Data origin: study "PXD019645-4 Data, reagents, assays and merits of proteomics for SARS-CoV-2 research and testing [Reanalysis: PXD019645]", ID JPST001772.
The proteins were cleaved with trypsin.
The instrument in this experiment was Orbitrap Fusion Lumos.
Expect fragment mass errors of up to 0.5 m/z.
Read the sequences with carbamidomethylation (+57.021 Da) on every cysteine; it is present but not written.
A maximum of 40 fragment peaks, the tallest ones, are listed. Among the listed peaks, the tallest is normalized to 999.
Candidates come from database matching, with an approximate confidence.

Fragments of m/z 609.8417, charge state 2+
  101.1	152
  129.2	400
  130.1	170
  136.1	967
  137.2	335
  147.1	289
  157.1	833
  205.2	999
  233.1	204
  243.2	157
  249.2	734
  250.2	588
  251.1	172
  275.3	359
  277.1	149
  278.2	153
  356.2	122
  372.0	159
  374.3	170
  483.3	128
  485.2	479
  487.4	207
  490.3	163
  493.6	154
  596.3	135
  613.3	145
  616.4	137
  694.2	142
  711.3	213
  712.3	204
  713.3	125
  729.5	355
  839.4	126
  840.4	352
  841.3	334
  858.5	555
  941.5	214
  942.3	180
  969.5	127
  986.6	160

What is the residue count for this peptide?
10 amino acid residues.

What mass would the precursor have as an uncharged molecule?
1217.669 Da, obtained as 2 × (m/z − 1.00728).

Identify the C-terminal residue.
Residue: lysine (K).

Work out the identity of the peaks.
y1-H2O = 129.2 | y1 = 147.1 | a2 = 205.2 | b2 = 233.1 | y2 = 275.3 | y3-H2O = 356.2 | y3 = 374.3 | y4 = 487.4 | b4 = 490.3 | y5 = 616.4 | y6 = 729.5 | y7 = 858.5 | y8-NH3 = 969.5 | y8 = 986.6

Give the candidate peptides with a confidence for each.
TMQELELVKK (prob. 0.99)

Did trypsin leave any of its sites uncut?
1 in total, after K9.

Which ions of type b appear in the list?
b2 and b4.